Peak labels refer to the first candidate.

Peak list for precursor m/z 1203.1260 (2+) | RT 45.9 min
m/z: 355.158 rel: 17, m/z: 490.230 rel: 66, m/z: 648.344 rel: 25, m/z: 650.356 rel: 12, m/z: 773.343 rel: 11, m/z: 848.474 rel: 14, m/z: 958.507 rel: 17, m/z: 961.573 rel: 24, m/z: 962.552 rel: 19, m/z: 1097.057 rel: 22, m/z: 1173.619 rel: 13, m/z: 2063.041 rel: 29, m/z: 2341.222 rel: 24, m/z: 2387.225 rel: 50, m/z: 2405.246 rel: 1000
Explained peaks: 648.344 y5; 958.507 y18(2+); 2063.041 y19 +M(+15.99); 490.230 b5; 773.343 b8 +PEG
Best candidate: LTGAM(+15.99)PEGATATDLVLTVTQMLR
Confidence: uncertain
Precursor neutral mass: 2404.237 Da

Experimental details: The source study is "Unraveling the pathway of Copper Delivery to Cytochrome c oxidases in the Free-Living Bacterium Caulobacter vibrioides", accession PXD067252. Species sampled: Caulobacter vibrioides NA1000. Experimental condition: strain: NA1000; material: whole cells. Proteolysis was carried out with trypsin. Data acquired on timsTOF Pro.